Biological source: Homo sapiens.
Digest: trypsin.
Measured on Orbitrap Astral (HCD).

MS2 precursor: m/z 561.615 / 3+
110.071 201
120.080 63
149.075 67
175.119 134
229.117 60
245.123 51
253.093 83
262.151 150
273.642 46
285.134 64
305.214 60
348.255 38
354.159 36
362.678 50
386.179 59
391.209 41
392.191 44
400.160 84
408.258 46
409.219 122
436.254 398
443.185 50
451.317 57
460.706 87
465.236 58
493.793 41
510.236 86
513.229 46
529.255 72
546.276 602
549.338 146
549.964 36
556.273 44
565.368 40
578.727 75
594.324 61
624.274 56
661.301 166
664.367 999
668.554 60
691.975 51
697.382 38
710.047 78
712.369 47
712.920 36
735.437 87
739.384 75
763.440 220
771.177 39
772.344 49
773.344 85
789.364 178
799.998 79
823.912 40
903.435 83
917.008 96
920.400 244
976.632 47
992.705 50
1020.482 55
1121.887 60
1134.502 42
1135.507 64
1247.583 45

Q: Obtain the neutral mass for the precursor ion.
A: First m/z − 1.00728, then × 3: 1681.823 Da.

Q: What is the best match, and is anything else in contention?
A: [TMTpro]-MLDVMQDHFSR
Estimated confidence: 99%

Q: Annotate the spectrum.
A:
y1+	175.119
y2+	262.151
y3+	409.219
y4+	546.276
y4++	273.642
y5+	661.301
y6+	789.364
y7+	920.400
y7++	460.706
y8++	510.236
y9+	1134.502
y10+	1247.583
b1+	436.254
b2+	549.338
b3+	664.367
b4+	763.440
y2-NH3+	245.123
y3-H2O+	391.209
y3-NH3+	392.191
y4-NH3+	529.255
y6-NH3+	772.344
y6-H2O++	386.179
a1+	408.258
a4+	735.437
int LD	229.117
int DH	253.093
int HF	285.134
int DHF	400.160
immonium H	110.071
immonium F	120.080
tag ion	305.214